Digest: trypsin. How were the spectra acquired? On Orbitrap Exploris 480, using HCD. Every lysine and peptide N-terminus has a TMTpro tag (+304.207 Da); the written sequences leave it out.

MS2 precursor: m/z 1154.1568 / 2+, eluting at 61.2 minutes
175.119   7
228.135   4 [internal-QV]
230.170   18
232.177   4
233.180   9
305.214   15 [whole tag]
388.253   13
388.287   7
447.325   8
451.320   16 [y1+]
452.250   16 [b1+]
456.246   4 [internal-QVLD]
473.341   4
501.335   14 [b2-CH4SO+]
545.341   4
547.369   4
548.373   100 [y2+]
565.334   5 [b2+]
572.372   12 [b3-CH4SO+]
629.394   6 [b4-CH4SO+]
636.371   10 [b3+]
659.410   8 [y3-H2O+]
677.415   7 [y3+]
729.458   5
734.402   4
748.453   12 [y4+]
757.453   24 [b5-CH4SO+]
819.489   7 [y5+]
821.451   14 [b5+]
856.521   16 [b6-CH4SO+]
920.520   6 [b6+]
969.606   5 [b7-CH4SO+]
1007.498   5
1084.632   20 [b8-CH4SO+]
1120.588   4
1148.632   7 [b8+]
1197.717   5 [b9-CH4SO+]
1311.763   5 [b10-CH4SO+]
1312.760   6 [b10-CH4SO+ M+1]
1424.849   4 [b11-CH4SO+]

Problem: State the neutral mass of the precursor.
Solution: 2306.299 Da = 2 × (m/z − 1.00728).

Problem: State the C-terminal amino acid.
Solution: The residue is lysine (K).

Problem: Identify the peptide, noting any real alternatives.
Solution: M[+15.9949]IAGQVLDINLAAEPK
Est. probability: 99%

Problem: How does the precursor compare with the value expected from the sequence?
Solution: The calculated value is m/z 1154.1655, and the resulting error is -7.6 ppm.

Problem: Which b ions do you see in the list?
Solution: b1, b2, b3, b5, b6 and b8.

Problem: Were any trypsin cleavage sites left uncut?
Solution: Missed cleavages: none.